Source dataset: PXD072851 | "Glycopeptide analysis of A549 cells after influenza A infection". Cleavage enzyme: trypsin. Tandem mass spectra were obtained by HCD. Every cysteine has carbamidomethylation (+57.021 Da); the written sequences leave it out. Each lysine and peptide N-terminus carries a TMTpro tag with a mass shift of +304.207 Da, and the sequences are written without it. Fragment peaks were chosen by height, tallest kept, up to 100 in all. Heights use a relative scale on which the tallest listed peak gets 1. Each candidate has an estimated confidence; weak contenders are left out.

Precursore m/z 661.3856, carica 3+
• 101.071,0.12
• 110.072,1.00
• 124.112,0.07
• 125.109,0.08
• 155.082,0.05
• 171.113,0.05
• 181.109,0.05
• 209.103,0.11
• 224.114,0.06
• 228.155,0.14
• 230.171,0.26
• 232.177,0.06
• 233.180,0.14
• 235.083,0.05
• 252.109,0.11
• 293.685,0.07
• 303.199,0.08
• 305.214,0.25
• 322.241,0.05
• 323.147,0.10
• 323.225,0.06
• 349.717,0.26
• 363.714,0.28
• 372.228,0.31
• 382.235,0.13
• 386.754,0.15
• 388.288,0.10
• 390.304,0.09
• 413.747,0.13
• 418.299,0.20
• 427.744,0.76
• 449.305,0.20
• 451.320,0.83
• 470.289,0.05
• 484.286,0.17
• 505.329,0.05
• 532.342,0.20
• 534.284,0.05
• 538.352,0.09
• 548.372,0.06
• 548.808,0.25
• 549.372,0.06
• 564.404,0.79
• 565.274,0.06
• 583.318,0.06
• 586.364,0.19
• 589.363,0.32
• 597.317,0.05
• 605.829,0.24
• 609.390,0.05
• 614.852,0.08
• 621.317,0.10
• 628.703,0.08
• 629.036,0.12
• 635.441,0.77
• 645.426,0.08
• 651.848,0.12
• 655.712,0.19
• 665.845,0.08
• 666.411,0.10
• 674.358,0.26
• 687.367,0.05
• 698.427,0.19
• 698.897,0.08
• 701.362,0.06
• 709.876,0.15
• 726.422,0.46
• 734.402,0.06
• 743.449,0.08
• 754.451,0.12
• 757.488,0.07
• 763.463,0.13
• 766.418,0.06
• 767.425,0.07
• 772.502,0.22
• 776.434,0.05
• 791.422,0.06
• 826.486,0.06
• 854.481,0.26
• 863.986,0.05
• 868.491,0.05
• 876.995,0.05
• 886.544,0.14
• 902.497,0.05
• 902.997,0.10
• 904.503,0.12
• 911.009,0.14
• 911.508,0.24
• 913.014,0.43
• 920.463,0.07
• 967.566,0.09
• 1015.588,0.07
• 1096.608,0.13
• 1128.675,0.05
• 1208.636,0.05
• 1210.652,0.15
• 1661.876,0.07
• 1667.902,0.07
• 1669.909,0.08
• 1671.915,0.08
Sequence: LNGHQLENHALK
Certainty: 0.99
Close rivals: none
Calculated monoisotopic mass: 1981.1354 Da
Precursor mass error: -0.2 ppm
Explained intensity: 61%
Cleavages seen: 11 of 11
From protein: Insulin-like growth factor 2 mRNA-binding protein 1 (IGF2BP1, Q9NZI8)
Protein positions: 139-150
Residues the ladder does not order: none
Annotated peaks:
ion	m/z
immonium H	110.072
y1	451.320
y2	564.404
y3	635.441
b5 2+	427.744
b4	726.422
b3	589.363
b4 2+	363.714
b5	854.481
b9 2+	674.358
b7 2+	548.808
cleaved tag	305.214
b8 2+	605.829
y4	772.502
b1	418.299
b2	532.342
a4	698.427
parent-NH3 3+	655.712
b6 2+	484.286
b10 2+	709.876
b8	1210.652
y4 2+	386.754
y5	886.544
b7	1096.608
immonium Q	101.071
int(NH)	252.109
int(HA)	209.103
int(GHQ)	323.147
a1	390.304
b6	967.566
b9-NH3 2+	665.845
y6	1015.588
int(NH-CO)	224.114
b10-NH3 2+	701.362
b11 2+	766.418
a5	826.486
y7	1128.675
b8-NH3 2+	597.317
int(HA-CO)	181.109